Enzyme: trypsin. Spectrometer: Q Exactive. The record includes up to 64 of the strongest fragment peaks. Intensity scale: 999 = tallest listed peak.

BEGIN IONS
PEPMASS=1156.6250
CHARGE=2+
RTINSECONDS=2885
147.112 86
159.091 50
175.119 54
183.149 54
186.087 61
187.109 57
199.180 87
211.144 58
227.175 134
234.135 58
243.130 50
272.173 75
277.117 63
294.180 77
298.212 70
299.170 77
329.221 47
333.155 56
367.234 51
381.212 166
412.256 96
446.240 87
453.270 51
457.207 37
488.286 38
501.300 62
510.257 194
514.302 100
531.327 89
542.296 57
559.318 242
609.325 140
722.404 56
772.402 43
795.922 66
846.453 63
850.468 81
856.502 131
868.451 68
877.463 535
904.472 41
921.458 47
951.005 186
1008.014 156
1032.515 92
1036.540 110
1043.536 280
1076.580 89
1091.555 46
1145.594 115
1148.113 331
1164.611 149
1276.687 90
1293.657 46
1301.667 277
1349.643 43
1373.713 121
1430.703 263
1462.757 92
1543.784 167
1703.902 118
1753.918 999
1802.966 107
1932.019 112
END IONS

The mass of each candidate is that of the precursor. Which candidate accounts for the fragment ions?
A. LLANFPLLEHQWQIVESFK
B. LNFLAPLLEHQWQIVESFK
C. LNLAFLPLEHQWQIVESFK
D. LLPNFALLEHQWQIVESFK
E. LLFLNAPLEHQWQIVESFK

The answer is A, LLANFPLLEHQWQIVESFK.

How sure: 99%
Ion assignments:
ion	m/z
y1	147.11
y2	294.18
y3	381.21
y4	510.26
y5	609.33
y6	722.40
y7	850.47
y8	1036.54
y9	1164.61
y10	1301.67
y11	1430.70
y12	1543.78
y12++	772.40
y14	1753.92
y14++	877.46
y15++	951.01
y16++	1008.01
y17++	1043.54
b2	227.18
b3	298.21
b4	412.26
b5	559.32
b11	1276.69
b12	1462.76
b13++	795.92
b14	1703.90
b15	1802.97
b16	1932.02
y14-H2O++	868.45
y18-NH3++	1091.56
b5-NH3	542.30
a2	199.18
a5	531.33
precursor-NH3++	1148.11
internal PL-CO	183.15
internal AN	186.09
internal PL	211.14
internal LAN	299.17
internal ANF	333.16
internal LANF	446.24
internal PLLE	453.27
immonium W	159.09